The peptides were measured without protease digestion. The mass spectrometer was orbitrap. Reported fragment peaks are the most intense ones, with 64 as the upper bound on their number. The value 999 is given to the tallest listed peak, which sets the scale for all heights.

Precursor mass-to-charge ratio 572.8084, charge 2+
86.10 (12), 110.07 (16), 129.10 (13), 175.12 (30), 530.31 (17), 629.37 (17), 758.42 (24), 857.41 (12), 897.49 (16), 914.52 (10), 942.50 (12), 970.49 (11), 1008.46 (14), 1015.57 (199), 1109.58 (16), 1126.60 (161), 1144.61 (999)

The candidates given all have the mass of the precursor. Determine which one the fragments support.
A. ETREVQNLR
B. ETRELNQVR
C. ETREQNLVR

Answer: A (ETREVQNLR).

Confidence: confident
Identified fragments: 1144.61 parent | 1015.57 y8 | 175.12 y1 | 758.42 y6 | 530.31 y4 | 629.37 y5 | 897.49 y7-NH3 | 86.10 L/I immonium | 857.41 b7 | 942.50 a8 | 970.49 b8 | 914.52 y7